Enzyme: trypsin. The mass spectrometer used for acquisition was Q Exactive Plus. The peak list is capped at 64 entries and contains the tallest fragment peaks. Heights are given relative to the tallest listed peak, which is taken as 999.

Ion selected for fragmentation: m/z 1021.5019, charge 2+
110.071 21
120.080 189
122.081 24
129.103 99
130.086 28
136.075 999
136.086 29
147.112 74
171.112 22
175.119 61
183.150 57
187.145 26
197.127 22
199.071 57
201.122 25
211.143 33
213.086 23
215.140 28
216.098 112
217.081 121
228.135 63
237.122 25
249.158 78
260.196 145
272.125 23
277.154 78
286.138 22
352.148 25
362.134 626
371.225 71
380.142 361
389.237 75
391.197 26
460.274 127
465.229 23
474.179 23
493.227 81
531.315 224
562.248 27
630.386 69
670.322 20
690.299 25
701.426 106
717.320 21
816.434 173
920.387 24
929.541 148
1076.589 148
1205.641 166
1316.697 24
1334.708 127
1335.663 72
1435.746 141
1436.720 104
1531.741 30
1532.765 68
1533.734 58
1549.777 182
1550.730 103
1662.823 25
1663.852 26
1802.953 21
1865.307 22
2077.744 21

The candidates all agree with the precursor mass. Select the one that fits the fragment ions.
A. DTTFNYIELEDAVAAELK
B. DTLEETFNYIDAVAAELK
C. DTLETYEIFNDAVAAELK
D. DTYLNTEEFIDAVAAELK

Chosen: D (DTYLNTEEFIDAVAAELK).

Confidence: 99%
Fragment assignments: 120.080 is immonium F | 129.103 is y1-H2O | 130.086 is y1-NH3 | 136.075 is immonium Y | 147.112 is y1 | 171.112 is internal AV | 199.071 is b2-H2O | 216.098 is internal NT | 217.081 is b2 | 228.135 is internal LN | 249.158 is internal YL-CO | 260.196 is y2 | 272.125 is internal AAE | 277.154 is internal YL | 286.138 is internal DAV | 352.148 is a3 | 362.134 is b3-H2O | 371.225 is y3-H2O | 380.142 is b3 | 389.237 is y3 | 391.197 is internal YLN | 460.274 is y4 | 474.179 is internal NTEE | 493.227 is b4 | 531.315 is y5 | 630.386 is y6 | 690.299 is b6-H2O | 701.426 is y7 | 816.434 is y8 | 929.541 is y9 | 1076.589 is y10 | 1205.641 is y11 | 1316.697 is y12-H2O | 1334.708 is y12 | 1435.746 is y13 | 1531.741 is y14-H2O | 1532.765 is y14-NH3 | 1549.777 is y14